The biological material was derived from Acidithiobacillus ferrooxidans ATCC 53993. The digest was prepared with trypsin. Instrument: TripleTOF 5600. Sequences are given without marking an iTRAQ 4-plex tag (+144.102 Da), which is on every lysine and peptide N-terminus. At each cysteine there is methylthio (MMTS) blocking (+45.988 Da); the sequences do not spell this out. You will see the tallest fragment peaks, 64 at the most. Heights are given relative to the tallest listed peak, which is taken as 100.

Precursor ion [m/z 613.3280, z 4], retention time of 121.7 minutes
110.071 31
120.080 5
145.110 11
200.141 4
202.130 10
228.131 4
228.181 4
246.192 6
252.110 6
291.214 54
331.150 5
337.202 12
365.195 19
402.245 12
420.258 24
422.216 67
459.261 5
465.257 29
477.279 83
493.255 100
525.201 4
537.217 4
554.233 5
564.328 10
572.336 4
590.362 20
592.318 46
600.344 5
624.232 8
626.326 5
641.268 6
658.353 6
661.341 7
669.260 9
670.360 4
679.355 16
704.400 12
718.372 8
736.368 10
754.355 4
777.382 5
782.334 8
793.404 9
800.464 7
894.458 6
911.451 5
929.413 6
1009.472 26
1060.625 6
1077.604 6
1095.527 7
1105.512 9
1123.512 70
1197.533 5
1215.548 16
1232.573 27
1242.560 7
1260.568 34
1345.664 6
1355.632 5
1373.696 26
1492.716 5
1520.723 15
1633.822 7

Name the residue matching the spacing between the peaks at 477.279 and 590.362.
The gap comes to 113.083. The residue that fits is leucine or isoleucine (L/I), residue mass 113.084.

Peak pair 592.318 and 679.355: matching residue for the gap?
They sit 87.037 apart, and that matches serine (S) (residue mass 87.032).

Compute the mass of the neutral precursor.
2449.283 Da, found by subtracting 1.00728 from the m/z and multiplying the difference by 4.

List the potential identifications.
GYGAVSGGTDNHLFLLNLGEK
Posterior probability: 99%

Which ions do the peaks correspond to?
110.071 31 imm H
120.080 5 imm F
145.110 11 cleaved tag
200.141 4 none
202.130 10 b1
228.131 4 none
228.181 4 none
246.192 6 none
252.110 6 internal-NH
291.214 54 y1
331.150 5 none
337.202 12 a2
365.195 19 b2
402.245 12 y2-H2O
420.258 24 y2
422.216 67 b3
459.261 5 y3-H2O
465.257 29 a4
477.279 83 y3
493.255 100 b4
525.201 4 none
537.217 4 none
554.233 5 none
564.328 10 a5
572.336 4 none
590.362 20 y4
592.318 46 b5
600.344 5 none
624.232 8 none
626.326 5 none
641.268 6 none
658.353 6 none
661.341 7 b6-H2O
669.260 9 none
670.360 4 none
679.355 16 b6
704.400 12 y5
718.372 8 b7-H2O
736.368 10 b7
754.355 4 none
777.382 5 none
782.334 8 none
793.404 9 b8
800.464 7 y6-NH3
894.458 6 b9
911.451 5 none
929.413 6 none
1009.472 26 b10
1060.625 6 y8-NH3
1077.604 6 none
1095.527 7 none
1105.512 9 b11-H2O
1123.512 70 b11
1197.533 5 none
1215.548 16 none
1232.573 27 a12
1242.560 7 b12-H2O
1260.568 34 b12
1345.664 6 none
1355.632 5 b13-H2O
1373.696 26 none
1492.716 5 none
1520.723 15 b14
1633.822 7 b15

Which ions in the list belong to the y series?
y1, y2, y3, y4 and y5.

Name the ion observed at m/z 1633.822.
What appears at m/z 1633.822 is b15, namely the first 15 residues (GYGAVSGGTDNHLFL), charge 1+.

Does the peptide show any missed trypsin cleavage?
Missed sites: 0.